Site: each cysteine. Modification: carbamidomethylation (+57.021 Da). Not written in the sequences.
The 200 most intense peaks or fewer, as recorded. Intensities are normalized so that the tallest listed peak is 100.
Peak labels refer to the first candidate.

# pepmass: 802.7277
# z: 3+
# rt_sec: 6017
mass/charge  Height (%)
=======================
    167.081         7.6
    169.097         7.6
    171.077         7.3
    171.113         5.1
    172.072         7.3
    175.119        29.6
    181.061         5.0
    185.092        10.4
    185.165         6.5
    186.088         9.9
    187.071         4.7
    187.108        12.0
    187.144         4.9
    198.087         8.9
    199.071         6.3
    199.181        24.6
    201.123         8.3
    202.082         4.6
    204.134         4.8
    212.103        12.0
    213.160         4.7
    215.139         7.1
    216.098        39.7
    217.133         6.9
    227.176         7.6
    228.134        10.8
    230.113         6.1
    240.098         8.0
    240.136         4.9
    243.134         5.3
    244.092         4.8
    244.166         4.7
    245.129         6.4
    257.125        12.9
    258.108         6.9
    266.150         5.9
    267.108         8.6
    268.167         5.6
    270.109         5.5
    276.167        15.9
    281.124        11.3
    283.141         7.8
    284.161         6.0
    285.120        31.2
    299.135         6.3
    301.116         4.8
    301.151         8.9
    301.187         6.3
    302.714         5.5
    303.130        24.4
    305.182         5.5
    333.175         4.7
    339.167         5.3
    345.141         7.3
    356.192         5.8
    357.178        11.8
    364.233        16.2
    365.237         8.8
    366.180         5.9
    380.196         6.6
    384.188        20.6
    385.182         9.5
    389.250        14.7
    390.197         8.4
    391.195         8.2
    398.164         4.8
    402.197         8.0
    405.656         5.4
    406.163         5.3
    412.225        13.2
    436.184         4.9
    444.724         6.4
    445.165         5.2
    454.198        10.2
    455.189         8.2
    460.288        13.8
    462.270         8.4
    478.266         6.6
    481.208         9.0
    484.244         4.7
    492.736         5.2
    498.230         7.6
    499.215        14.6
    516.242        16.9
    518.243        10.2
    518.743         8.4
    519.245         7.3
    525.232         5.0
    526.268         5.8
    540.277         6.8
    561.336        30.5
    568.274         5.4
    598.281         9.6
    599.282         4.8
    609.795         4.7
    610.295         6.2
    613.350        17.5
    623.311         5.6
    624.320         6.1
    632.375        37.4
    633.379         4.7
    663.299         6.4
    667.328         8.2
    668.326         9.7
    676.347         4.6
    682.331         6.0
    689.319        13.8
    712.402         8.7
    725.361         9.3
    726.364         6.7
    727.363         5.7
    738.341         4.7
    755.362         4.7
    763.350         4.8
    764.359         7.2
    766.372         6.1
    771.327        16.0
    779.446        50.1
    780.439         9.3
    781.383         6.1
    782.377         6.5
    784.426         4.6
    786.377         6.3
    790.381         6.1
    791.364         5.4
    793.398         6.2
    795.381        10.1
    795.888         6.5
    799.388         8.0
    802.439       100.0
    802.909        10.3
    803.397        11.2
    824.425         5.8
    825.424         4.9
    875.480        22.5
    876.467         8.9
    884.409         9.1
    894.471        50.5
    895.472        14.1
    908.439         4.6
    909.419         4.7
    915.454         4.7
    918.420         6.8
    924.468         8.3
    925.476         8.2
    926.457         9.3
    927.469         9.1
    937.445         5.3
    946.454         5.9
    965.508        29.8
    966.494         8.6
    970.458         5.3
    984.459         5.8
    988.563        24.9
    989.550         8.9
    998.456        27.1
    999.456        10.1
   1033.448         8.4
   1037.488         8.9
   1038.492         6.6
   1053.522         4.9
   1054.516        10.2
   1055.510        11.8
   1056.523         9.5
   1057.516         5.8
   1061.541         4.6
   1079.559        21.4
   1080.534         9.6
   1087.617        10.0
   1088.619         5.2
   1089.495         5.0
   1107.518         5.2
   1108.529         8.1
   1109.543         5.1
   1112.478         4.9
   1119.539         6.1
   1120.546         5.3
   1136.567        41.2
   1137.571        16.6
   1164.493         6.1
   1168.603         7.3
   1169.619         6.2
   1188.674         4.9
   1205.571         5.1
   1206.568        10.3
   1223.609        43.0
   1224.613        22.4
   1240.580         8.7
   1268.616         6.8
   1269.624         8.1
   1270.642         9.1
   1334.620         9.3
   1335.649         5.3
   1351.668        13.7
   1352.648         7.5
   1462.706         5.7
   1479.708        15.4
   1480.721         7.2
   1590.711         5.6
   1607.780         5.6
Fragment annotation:
| m/z | ion |
|---|---|
| 167.081 | internal PS-H2O |
| 169.097 | internal SV-H2O |
| 172.072 | internal GN |
| 175.119 | y1 |
| 185.092 | internal PS |
| 186.088 | internal QG |
| 187.071 | internal AD |
| 187.108 | internal SV |
| 187.144 | internal IT-CO |
| 198.087 | b2-H2O |
| 199.071 | b2-NH3 |
| 202.082 | internal NS |
| 212.103 | internal NP |
| 215.139 | internal IT |
| 216.098 | b2 |
| 228.134 | internal VQ |
| 257.125 | internal QGA |
| 266.150 | internal PSV-H2O |
| 276.167 | y2 |
| 281.124 | internal NPS-H2O |
| 283.141 | internal NSV-H2O |
| 284.161 | internal PSV |
| 285.120 | b3-H2O |
| 299.135 | internal NPS |
| 301.116 | internal NAD |
| 301.151 | internal NSV |
| 303.130 | b3 |
| 356.192 | internal VQGA |
| 384.188 | b4-H2O |
| 385.182 | internal QGAQ |
| 389.250 | y3 |
| 391.195 | internal FATA |
| 402.197 | b4 |
| 460.288 | y4 |
| 498.230 | b5-H2O |
| 499.215 | b5-NH3 |
| 516.242 | b5 |
| 540.277 | y10++ |
| 561.336 | y5 |
| 632.375 | y6 |
| 633.379 | y6 M+1 |
| 667.328 | y13-H2O++ |
| 779.446 | y7 |
| 781.383 | b8-H2O |
| 782.377 | b8-NH3 |
| 795.381 | y16-H2O++ |
| 795.888 | y16-H2O++ M+1 |
| 799.388 | b8 |
| 876.467 | y8-H2O |
| 894.471 | y8 |
| 895.472 | y8 M+1 |
| 937.445 | y19-NH3++ |
| 965.508 | y9 |
| 984.459 | b10 |
| 1037.488 | b11-H2O |
| 1038.492 | b11-H2O M+1 |
| 1055.510 | b11 |
| 1061.541 | y10-H2O |
| 1079.559 | y10 |
| 1119.539 | y11-NH3 |
| 1120.546 | y11-NH3 M+1 |
| 1136.567 | y11 |
| 1137.571 | y11 M+1 |
| 1206.568 | y12-NH3 |
| 1223.609 | y12 |
| 1224.613 | y12 M+1 |
| 1334.620 | y13-NH3 |
| 1351.668 | y13 |
| 1462.706 | y15-NH3 |
| 1479.708 | y15 |
| 1480.721 | y15 M+1 |
| 1607.780 | y16 |
Putative peptide: TNSVNPSVQGAQSGNADFATAITR
ID confidence: very high
Elemental formula: C99H160N32O38 | Calculated monoisotopic mass: 2405.1571 Da | Precursor mass error: +1.7 ppm | Explained intensity: 48% | Protein's organism: Caenorhabditis elegans | Measured neutral mass: 2405.161 Da | Residues the ladder does not order: T1-N2, P6-V8

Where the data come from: The study's record names Caenorhabditis elegans and Homo sapiens. The peptides come from proteins digested with trypsin. Fragmentation: HCD; instrument: Q Exactive HF.